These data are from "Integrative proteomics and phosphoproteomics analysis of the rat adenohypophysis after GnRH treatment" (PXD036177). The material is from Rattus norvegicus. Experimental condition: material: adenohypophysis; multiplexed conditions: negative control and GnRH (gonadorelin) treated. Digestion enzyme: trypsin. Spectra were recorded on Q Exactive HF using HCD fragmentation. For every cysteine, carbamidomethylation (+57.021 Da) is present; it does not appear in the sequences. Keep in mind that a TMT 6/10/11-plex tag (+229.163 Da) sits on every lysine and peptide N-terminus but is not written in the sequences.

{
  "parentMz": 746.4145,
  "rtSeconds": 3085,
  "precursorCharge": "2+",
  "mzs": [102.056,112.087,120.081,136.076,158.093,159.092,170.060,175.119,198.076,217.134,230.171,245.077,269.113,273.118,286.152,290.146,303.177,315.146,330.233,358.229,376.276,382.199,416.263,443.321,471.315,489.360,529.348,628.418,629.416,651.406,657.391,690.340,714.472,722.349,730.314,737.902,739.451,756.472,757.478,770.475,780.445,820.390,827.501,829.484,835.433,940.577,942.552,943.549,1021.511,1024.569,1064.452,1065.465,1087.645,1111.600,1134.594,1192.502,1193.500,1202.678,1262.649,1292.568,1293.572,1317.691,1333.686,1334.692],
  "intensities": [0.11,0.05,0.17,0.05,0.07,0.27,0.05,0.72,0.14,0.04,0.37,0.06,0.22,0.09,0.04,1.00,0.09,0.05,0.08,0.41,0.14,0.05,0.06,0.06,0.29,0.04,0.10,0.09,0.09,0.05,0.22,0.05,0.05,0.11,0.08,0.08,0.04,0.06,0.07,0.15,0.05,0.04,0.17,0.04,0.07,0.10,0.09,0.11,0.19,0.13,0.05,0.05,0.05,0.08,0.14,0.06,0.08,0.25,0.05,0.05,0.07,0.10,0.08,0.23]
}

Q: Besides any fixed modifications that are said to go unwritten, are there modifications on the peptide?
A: Nope.

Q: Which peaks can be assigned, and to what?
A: 112.087 (R-NH3 immonium); 120.081 (F immonium); 158.093 (y1-NH3); 159.092 (W immonium); 175.119 (y1); 230.171 (whole tag); 273.118 (y2-NH3); 290.146 (y2); 330.233 (a1); 358.229 (b1); 443.321 (a2); 471.315 (b2); 657.391 (b3); 722.349 (y6); 737.902 (parent-NH3++); 770.475 (b4); 827.501 (b5); 835.433 (y7); 940.577 (b6); 1021.511 (y8); 1087.645 (b7); 1134.594 (y9); 1202.678 (b8); 1317.691 (b9)

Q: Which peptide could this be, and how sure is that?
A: QIWLGLFDDR
Match probability: 99%

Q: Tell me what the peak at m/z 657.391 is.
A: m/z 657.391, ion b3, the first 3 residues (QIW), charge 1+.

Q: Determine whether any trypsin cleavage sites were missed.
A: No missed sites.

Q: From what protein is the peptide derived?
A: Arf-GAP domain and FG repeat-containing protein 1 (Agfg1, Q4KLH5), residues 91 to 100 (shared; other genes: 1).